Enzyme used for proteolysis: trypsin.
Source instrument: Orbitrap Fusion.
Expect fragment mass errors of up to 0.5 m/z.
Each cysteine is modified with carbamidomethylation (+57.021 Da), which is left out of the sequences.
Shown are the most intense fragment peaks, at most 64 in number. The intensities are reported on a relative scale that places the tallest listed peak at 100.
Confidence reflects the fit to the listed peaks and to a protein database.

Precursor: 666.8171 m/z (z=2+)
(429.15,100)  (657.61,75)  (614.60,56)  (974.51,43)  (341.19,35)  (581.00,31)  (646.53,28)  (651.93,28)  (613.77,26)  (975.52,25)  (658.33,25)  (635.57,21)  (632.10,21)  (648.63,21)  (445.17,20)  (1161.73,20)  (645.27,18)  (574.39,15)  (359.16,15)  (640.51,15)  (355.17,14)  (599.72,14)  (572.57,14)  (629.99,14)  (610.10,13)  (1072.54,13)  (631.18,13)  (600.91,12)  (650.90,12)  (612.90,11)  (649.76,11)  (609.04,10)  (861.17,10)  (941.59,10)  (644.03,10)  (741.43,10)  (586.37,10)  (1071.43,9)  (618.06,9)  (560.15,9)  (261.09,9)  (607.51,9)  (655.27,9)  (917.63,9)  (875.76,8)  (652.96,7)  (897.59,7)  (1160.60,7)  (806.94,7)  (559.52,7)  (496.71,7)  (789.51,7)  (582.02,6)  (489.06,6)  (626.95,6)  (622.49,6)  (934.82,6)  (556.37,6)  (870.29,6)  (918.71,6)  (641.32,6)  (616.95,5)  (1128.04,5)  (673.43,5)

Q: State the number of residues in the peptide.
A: Residues: 13.

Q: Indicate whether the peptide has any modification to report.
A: No modifications to list.

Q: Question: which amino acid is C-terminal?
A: Lysine [K].

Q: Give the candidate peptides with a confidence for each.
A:
1) TAGEGEDVEAINK: 99%

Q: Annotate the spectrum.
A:
y2	261.09
b4-H2O	341.19
b4	359.16
y4	445.17
y5-H2O	556.37
y5	574.39
y11^2+	581.00
prec-H2O^2+	657.61
y6	673.43
b8-H2O	741.43
b9-H2O	870.29
y8	917.63
y8 iso1	918.71
y9	974.51
y9 iso1	975.52
b11	1072.54
y11	1160.60

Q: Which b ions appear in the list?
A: b4 and b11.

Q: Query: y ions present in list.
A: y2, y4, y5, y6, y8, y9 and y11.